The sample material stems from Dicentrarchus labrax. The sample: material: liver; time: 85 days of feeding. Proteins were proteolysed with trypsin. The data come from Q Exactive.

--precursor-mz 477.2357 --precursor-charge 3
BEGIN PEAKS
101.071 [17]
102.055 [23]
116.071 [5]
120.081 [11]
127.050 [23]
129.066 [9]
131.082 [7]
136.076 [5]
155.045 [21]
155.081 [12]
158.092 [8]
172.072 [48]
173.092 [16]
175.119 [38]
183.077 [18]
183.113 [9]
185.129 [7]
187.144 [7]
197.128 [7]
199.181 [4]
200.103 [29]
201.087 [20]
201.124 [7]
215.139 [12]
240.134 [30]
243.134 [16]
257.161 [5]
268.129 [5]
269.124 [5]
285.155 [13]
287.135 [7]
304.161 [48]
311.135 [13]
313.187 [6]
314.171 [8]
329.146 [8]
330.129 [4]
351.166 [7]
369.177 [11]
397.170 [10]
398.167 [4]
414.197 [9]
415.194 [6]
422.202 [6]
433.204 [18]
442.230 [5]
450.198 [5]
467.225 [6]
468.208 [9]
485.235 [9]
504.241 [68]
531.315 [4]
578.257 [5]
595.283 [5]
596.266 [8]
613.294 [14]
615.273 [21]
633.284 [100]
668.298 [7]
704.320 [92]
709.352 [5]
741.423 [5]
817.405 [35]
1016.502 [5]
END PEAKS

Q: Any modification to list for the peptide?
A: No, none.

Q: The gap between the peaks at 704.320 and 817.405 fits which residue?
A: A residue mass of 113.084, that of leucine or isoleucine (L/I), matches the observed gap of 113.085.

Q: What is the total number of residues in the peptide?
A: 13 residues long.

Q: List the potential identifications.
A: GNLEAQIAEAEER
Certainty: almost certain

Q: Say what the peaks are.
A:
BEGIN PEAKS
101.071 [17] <immonium Q>
102.055 [23] <immonium E>
116.071 [5] <?>
120.081 [11] <?>
127.050 [23] <?>
129.066 [9] <?>
131.082 [7] <?>
136.076 [5] <?>
155.045 [21] <b2-NH3>
155.081 [12] <?>
158.092 [8] <y1-NH3>
172.072 [48] <b2>
173.092 [16] <EA-CO internal>
175.119 [38] <y1>
183.077 [18] <EA-H2O internal>
183.113 [9] <?>
185.129 [7] <IA internal>
187.144 [7] <?>
197.128 [7] <?>
199.181 [4] <?>
200.103 [29] <AQ internal>
201.087 [20] <EA internal>
201.124 [7] <?>
215.139 [12] <LE-CO internal>
240.134 [30] <?>
243.134 [16] <LE internal>
257.161 [5] <a3>
268.129 [5] <b3-NH3>
269.124 [5] <?>
285.155 [13] <b3>
287.135 [7] <y2-NH3>
304.161 [48] <y2>
311.135 [13] <EAQ-H2O internal>
313.187 [6] <AQI internal>
314.171 [8] <LEA internal>
329.146 [8] <EAQ internal>
330.129 [4] <EAE internal>
351.166 [7] <?>
369.177 [11] <?>
397.170 [10] <b4-NH3>
398.167 [4] <?>
414.197 [9] <b4>
415.194 [6] <y3-H2O>
422.202 [6] <?>
433.204 [18] <y3>
442.230 [5] <LEAQ internal>
450.198 [5] <?>
467.225 [6] <b5-H2O>
468.208 [9] <b5-NH3>
485.235 [9] <b5>
504.241 [68] <y4>
531.315 [4] <?>
578.257 [5] <?>
595.283 [5] <b6-H2O>
596.266 [8] <b6-NH3>
613.294 [14] <b6>
615.273 [21] <y5-H2O>
633.284 [100] <y5>
668.298 [7] <?>
704.320 [92] <y6>
709.352 [5] <b7-NH3>
741.423 [5] <?>
817.405 [35] <y7>
1016.502 [5] <y9>
END PEAKS

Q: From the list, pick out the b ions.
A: b2, b3, b4, b5 and b6.

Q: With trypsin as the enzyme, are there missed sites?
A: No, none.

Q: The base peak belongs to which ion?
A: Assignment for m/z 633.284: y5, i.e. the last 5 residues (EAEER), charge 1+.